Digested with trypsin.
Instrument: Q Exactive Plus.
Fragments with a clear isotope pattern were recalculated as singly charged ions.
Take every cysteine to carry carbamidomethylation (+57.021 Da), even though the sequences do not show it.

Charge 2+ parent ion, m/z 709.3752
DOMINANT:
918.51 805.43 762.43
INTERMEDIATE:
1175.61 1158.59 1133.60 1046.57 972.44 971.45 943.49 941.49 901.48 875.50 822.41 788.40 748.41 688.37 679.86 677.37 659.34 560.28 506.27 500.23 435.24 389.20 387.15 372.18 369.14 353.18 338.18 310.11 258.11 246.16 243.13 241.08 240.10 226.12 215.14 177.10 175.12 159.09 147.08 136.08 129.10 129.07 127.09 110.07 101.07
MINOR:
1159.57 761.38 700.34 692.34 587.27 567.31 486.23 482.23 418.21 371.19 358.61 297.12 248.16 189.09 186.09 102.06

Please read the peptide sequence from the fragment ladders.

The precursor is at m/z 709.3752, its charge is 2+, and its neutral mass is 1416.736 Da.

Take water plus a proton (19.018) as the start and read the y series from the C-terminus:
y1 175.12: +156.10 = R
y2 338.18: +163.06 = Y
y3 435.24: +97.06 = P
y4 506.27: +71.03 = A
y5 677.37: +171.10 = K(+43.01)
y6 748.41: +71.04 = A
y7 805.43: +57.02 = G
y8 918.51: +113.08 = L/I
y9 1046.57: +128.06 = Q
y10 1175.61: +129.04 = E
Taking the last y ion from MH+ leaves 242.13 = a gap, perhaps E + L/I, or K + N

Stepping through the b ions from the N-terminus, beginning from a proton (1.007):
b2 243.13: +242.12 = a gap, perhaps E + L/I, or K + N
b3 372.18: +129.05 = E
b4 500.23: +128.05 = Q

Reading, N- to C-terminus: [242.12]EQLGAK[Carbamyl]APYR (unresolved stretches are given as masses). I and L are not distinguished.

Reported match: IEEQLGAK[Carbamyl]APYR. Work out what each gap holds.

IE accounts for the 242.12 gap (calc. 242.127).
Whole peptide: calculated 1416.736 Da, measured 1416.736.

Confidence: 90%
What each peak is: 101.07 = imm. Q; 102.06 = imm. E; 129.07 = int GA; 136.08 = imm. Y; 175.12 = y1; 215.14 = a2; 240.10 = int EQ-H2O; 243.13 = b2; 258.11 = int EQ; 338.18 = y2; 353.18 = int EQL-H2O; 369.14 = int EEQ-H2O; 371.19 = int EQL; 372.18 = b3; 387.15 = int EEQ; 418.21 = y3-NH3; 435.24 = y3; 482.23 = b4-H2O; 500.23 = b4; 506.27 = y4; 677.37 = y5; 748.41 = y6; 788.40 = y7-NH3; 805.43 = y7; 901.48 = y8-NH3; 918.51 = y8; 1046.57 = y9; 1158.59 = y10-NH3; 1175.61 = y10